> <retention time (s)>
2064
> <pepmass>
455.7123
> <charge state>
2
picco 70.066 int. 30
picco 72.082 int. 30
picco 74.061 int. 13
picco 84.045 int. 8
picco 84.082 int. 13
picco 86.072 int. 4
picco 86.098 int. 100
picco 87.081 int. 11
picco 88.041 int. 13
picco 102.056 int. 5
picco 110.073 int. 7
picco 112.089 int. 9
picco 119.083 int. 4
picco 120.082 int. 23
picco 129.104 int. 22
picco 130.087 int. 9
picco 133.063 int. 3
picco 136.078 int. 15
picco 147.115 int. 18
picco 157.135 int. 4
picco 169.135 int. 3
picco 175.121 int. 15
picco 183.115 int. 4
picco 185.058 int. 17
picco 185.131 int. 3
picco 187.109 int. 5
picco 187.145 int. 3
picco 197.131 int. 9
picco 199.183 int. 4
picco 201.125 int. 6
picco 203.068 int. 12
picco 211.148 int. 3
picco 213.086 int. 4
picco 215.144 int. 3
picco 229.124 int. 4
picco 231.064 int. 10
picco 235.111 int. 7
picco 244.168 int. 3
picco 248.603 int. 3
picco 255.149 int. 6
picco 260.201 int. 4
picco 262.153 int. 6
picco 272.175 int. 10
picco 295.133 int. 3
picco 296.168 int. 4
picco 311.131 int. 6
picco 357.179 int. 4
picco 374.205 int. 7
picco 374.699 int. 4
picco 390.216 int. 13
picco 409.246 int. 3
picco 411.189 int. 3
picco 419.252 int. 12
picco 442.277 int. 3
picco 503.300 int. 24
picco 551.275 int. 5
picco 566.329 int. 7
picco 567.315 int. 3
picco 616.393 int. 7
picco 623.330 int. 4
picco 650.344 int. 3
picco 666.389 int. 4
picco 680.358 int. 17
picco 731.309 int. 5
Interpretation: DDGGFFPR (prob. 75%); else something unlisted (prob. 25%)
Observed mass: 909.410 Da
Matched peaks: y1 = 175.121; y2 = 272.175; y6 = 680.358; b2 = 231.064; y2-NH3 = 255.149; a1 = 88.041; a2 = 203.068; imm(P) = 70.066; imm(R-NH3) = 112.089; imm(F) = 120.082

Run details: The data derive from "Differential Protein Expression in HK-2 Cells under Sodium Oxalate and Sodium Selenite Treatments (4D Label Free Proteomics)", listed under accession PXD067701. Sample origin: Homo sapiens. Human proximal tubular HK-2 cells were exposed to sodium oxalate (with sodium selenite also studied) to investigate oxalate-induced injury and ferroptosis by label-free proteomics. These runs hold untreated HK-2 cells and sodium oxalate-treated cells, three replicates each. Experimental condition: strain: HK-2; material: cells; treatment: sodium oxalate. Protease used: trypsin. The peptide ions were fragmented by HCD; the mass spectrometer was Q Exactive.